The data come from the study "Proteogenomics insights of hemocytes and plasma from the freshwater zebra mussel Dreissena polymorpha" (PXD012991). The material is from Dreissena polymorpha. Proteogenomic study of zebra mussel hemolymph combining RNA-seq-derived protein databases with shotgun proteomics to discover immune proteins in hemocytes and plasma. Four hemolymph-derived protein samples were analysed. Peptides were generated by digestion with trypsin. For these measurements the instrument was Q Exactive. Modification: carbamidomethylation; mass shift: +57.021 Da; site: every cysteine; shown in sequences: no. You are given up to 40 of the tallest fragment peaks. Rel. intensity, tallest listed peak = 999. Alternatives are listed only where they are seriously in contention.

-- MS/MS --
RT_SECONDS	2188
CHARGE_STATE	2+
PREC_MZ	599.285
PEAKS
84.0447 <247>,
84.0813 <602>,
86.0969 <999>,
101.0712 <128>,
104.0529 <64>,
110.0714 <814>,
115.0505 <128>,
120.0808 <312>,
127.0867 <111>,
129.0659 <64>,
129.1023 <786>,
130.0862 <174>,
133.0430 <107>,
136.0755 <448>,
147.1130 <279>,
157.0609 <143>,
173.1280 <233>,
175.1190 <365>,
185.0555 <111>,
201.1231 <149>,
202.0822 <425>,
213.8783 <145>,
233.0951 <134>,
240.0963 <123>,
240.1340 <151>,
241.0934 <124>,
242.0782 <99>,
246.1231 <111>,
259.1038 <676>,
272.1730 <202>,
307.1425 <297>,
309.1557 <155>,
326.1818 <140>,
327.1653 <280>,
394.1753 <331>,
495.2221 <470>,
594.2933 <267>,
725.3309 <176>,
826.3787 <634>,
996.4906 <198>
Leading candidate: SNGITMVTSCK [0.99]
Modifications: only the fixed ones
Chemical formula: C47H84N14O18S2
Calculated mass: 1196.5529 Da
Explained intensity: 64%
Source protein: Coronin (DPMN_056136, A0A9D4CR63)
Protein's organism: Dreissena polymorpha
Precursor neutral mass: 1196.555 Da
Peak annotations: 84.0813 immonium K-NH3; 86.0969 immonium L/I; 104.0529 immonium M; 129.1023 y1-H2O; 130.0862 y1-NH3; 133.0430 immonium C(cam); 147.1130 y1; 173.1280 internal-VT-CO; 185.0555 b2-NH3; 201.1231 internal-VT; 202.0822 b2; 233.0951 internal-TM; 241.0934 b3-H2O; 242.0782 b3-NH3; 259.1038 b3; 307.1425 y2; 394.1753 y3; 495.2221 y4; 594.2933 y5; 725.3309 y6; 826.3787 y7; 996.4906 y9